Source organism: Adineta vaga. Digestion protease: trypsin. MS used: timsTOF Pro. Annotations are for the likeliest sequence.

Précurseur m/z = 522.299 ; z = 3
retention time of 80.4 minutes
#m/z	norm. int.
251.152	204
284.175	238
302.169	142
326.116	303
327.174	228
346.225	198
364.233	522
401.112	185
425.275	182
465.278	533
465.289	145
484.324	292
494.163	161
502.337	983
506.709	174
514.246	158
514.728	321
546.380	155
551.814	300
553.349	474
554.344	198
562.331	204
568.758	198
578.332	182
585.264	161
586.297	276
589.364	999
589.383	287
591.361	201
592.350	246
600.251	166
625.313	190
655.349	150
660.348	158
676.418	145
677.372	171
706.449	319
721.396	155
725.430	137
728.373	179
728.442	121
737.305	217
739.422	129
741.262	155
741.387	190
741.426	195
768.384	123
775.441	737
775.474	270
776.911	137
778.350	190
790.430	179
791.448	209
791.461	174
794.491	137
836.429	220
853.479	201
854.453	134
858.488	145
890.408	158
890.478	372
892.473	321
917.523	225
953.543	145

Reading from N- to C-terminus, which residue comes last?
The residue is arginine (R).

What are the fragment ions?
m/z 251.15: b2
m/z 302.17: int(STI)
m/z 346.23: b3-H2O
m/z 364.23: b3
m/z 425.28: int(ITPI)
m/z 465.28: b4
m/z 484.32: y4-H2O
m/z 502.34: y4
m/z 562.33: b5
m/z 589.36: y5
m/z 775.44: y6
m/z 890.48: y7

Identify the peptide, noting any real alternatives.
LHITPIDWSTILR [0.99]

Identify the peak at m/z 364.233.
m/z 364.233: b3, the first 3 residues (LHI), charge 1+.